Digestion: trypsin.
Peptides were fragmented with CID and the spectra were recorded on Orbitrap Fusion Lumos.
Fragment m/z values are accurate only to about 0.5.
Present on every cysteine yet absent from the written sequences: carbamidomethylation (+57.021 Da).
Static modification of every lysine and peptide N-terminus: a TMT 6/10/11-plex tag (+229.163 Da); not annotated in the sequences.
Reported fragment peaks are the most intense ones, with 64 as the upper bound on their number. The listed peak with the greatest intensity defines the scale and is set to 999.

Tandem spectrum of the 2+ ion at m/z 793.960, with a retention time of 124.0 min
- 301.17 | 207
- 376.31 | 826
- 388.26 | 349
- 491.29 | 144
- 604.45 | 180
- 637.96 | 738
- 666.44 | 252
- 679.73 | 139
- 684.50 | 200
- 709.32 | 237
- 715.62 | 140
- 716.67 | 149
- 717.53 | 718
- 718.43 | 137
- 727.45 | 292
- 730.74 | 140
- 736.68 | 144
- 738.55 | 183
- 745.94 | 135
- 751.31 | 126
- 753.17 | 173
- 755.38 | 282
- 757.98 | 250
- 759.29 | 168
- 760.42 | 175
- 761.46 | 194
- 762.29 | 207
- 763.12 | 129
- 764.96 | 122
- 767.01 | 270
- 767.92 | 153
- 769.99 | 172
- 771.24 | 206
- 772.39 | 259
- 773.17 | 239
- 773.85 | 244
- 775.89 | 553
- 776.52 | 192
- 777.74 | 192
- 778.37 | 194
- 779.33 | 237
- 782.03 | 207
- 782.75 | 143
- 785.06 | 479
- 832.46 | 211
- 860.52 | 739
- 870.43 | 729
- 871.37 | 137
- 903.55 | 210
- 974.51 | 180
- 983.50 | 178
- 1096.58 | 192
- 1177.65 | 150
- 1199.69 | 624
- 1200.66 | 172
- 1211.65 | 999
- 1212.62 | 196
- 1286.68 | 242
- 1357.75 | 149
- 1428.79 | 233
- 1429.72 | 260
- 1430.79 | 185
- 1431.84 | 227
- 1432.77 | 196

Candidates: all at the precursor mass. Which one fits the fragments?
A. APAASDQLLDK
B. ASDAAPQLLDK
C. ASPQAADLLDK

The answer is ASPQAADLLDK, option C. Looking at matched b and y ions, we get 10 for A, 12 for B and 17 for C.

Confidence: 0.99
Peak labels:
ion	m/z
y1	376.31
y2	491.29
y3	604.45
y4	717.53
y5	832.46
y6	903.55
y7	974.51
y9	1199.69
y10	1286.68
b1	301.17
b2	388.26
b5	684.50
b6	755.38
b7	870.43
b8	983.50
b9	1096.58
b10	1211.65
b5-H2O	666.44
a6	727.45
prec-H2O++	785.06
y4 isotope	718.43
b7 isotope	871.37
y9 isotope	1200.66
b10 isotope	1212.62